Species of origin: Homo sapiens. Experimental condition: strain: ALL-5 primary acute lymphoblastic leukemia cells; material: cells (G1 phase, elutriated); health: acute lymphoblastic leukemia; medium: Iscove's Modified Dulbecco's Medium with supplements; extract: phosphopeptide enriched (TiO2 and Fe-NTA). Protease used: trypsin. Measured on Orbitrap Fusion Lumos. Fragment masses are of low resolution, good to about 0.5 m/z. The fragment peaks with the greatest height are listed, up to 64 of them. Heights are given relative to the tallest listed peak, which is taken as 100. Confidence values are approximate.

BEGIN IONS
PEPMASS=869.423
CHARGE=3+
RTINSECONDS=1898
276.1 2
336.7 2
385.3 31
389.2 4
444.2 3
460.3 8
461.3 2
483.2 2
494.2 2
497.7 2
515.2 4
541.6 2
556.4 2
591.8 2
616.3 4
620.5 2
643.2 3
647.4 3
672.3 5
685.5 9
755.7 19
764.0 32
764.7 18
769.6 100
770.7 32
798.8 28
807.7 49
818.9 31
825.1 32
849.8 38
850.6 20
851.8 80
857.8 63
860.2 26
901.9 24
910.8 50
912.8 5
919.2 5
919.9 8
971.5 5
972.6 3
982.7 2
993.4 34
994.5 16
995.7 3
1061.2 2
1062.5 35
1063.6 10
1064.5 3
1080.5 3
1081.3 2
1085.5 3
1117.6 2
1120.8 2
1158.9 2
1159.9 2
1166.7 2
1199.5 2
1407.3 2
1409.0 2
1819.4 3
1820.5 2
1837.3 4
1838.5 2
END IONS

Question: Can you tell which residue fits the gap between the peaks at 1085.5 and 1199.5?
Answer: Measured gap 114.0 versus residue mass 114.0: a match to asparagine (N).

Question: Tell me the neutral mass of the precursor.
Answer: First m/z − 1.00728, then × 3: 2605.247 Da.

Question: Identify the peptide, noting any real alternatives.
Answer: [TMT6plex]-DVATS[Phospho]PISPTENNTTPPDALTR [0.98]

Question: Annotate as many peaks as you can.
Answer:
276.1 → y(2)
385.3 → y(7) 2+
389.2 → y(3)
444.2 → b(2)
460.3 → y(4)
461.3 → y(4) isotope
515.2 → b(3)
616.3 → b(4)
672.3 → y(6)
685.5 → b(5)-H3PO4
755.7 → y(14)-NH3 2+
764.0 → y(14) 2+
769.6 → y(7) or b(13)-H3PO4 2+
798.8 → y(15)-H2O 2+ or y(15)-NH3 2+
807.7 → y(15) 2+
818.9 → b(13) 2+
860.2 → b(14)-H2O 2+
912.8 → y(17) 2+
919.2 → b(16)-H3PO4 2+
971.5 → y(9)
972.6 → y(9) isotope
982.7 → b(8)-H3PO4
993.4 → b(7)
994.5 → b(7) isotope
1062.5 → b(8)-H2O
1063.6 → b(8)-H2O isotope
1080.5 → b(8)
1085.5 → y(10)
1199.5 → y(11)